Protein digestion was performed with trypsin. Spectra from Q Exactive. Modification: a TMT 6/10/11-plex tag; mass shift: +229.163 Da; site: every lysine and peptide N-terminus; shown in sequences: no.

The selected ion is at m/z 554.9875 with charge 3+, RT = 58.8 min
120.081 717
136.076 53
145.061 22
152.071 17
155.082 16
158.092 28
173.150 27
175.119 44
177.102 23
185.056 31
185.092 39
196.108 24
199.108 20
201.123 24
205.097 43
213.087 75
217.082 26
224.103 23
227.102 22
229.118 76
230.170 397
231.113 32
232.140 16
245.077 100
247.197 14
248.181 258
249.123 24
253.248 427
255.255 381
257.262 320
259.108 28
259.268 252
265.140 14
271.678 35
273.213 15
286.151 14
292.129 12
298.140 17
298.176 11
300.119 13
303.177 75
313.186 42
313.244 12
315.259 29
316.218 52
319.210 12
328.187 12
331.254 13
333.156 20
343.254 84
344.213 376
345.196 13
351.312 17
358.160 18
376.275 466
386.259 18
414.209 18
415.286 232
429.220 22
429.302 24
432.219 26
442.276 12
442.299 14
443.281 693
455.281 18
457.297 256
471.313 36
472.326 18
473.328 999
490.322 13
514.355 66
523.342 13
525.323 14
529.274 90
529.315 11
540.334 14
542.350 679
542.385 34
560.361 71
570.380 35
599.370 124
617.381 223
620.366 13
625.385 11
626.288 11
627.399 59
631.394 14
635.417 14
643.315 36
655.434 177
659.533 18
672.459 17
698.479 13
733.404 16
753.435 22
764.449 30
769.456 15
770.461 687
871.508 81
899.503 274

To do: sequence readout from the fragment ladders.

For the precursor at m/z 554.9875 in charge state 3+, the neutral mass is 1661.941 Da.

y ladder, starting at 19.018 for water plus a proton, read from the C-terminus:
y1 376.275: +357.257 = K(+229.16)
y2 473.328: +97.053 = P
y3 560.361: +87.033 = S
y4 617.381: +57.020 = G
y5 764.449: +147.068 = F
From the final y ion to the whole peptide (MH+): 898.50 = an unresolved gap

b ladder from the N-terminus, baseline proton = 1.007:
b1 344.213: +343.206 = N with the terminal +229.16
b2 443.281: +99.068 = V
b3 542.350: +99.069 = V
b4 655.434: +113.084 = L/I
b5 770.461: +115.027 = D
b6 899.503: +129.042 = E

This spectrum was matched to NVVLDEFGSPK, which has a computed mass of 1661.939 Da. The mass differences alone cannot distinguish L from I.

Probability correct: 99%
Peaks accounted for:
376.275,y1
473.328,y2
560.361,y3
617.381,y4
764.449,y5
344.213,b1
443.281,b2
542.350,b3
655.434,b4
770.461,b5
899.503,b6
271.678,y3-H2O²⁺
599.370,y4-H2O
525.323,b3-NH3
753.435,b5-NH3
316.218,a1
415.286,a2
514.355,a3
871.508,a6
145.061,int. GS
177.102,int. FG-CO
185.092,int. SP
201.123,int. LD-CO
205.097,int. FG
217.082,int. DE-CO
229.118,int. LD
245.077,int. DE
292.129,int. FGS
328.187,int. VLD
358.160,int. LDE
120.081,imm(F)
230.170,cleaved tag